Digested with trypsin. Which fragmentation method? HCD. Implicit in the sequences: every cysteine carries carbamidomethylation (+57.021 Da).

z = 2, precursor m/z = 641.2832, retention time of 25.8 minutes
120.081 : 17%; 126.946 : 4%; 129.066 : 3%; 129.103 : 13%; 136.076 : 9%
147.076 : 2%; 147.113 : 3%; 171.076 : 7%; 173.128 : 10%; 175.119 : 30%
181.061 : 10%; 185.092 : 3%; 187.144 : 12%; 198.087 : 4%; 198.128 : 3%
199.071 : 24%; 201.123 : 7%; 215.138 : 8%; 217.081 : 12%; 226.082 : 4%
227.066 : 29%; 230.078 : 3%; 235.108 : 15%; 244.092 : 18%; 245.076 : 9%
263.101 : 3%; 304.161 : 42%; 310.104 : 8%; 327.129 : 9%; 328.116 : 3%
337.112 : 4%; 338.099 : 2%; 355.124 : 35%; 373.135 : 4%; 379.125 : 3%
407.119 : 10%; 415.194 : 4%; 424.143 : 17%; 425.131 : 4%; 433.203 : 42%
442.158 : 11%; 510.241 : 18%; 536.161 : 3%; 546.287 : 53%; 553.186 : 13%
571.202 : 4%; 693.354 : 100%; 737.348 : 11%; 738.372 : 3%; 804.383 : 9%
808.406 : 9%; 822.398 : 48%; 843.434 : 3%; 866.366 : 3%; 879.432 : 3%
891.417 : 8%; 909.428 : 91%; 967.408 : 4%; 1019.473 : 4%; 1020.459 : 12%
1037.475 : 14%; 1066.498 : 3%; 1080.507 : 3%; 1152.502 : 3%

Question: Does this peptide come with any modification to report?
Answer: Negative.

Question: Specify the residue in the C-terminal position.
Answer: Arginine, R.

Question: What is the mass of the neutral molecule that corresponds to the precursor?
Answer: 1280.552 Da, from (m/z − 1.00728) × 2.

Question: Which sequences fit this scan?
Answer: EDQSEFLEER
P(correct): 0.99
Runners-up: none

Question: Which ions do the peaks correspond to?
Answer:
mz,ion
120.081,imm F
175.119,y1+
217.081,a2+
227.066,b2-H2O+
244.092,internal DQ
245.076,b2+
304.161,y2+
355.124,b3-H2O+
373.135,b3+
415.194,y3-H2O+
433.203,y3+
442.158,b4-H2O+
510.241,y8-H2O++
546.287,y4+
571.202,b5-H2O+
693.354,y5+
804.383,y6-H2O+
822.398,y6+
891.417,y7-H2O+
909.428,y7+
1019.473,y8-H2O+
1020.459,y8-NH3+

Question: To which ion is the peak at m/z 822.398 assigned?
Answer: The ion observed at m/z 822.398 is y6+. It represents the last 6 residues (EFLEER), charge 1+.

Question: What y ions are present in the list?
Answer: y1, y2, y3, y4, y5, y6 and y7.

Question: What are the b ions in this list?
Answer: b2 and b3.